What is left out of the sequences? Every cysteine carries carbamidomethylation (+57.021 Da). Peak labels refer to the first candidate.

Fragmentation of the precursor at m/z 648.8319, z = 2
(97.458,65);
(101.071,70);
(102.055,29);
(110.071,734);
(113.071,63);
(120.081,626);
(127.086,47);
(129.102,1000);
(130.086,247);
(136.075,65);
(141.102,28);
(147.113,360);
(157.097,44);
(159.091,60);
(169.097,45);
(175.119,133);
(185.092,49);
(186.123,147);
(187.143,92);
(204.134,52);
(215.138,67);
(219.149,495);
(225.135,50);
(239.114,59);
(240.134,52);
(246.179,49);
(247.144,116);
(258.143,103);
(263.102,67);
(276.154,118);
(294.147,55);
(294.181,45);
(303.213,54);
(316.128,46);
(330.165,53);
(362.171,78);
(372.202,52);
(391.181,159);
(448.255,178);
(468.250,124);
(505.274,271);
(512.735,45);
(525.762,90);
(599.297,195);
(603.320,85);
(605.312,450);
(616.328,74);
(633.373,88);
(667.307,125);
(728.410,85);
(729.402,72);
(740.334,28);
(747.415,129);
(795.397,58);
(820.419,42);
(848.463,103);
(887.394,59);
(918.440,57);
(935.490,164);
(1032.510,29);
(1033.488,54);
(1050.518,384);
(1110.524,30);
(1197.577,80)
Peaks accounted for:
| m/z | ion |
|---|---|
| 147.11 | y1 +K |
| 294.18 | y2 +F |
| 448.26 | y4 +PG |
| 505.27 | y5 +G |
| 633.37 | y6 +K |
| 747.42 | y7 +N |
| 848.46 | y8 +T |
| 935.49 | y9 +S |
| 468.25 | y9^2 |
| 1050.52 | y10 +D |
| 525.76 | y10^2 |
| 1197.58 | y11 +F |
| 599.30 | y11^2 |
| 247.14 | b2 +VF |
| 362.17 | b3 +D |
| 129.10 | y1-H2O |
| 130.09 | y1-NH3 |
| 1032.51 | y10-H2O |
| 1033.49 | y10-NH3 |
| 219.15 | a2 |
| 186.12 | internal KG |
| 263.10 | internal FD |
| 120.08 | imm. F |
Best match: VFDSTNKGPGFK (almost certain)
PTMs: none; Molecular formula: C59H89N15O18; Calculated monoisotopic mass: 1295.6510 Da; Precursor mass error: -1.4 ppm; Matched intensity: 58%; Backbone bonds with an ion: 10 of 11; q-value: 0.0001; Neutral mass: 1295.649 Da

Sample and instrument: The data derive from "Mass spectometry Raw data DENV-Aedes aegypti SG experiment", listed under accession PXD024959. Species listed for the study: Aedes aegypti and Dengue virus. Enzymatic digestion was performed using trypsin.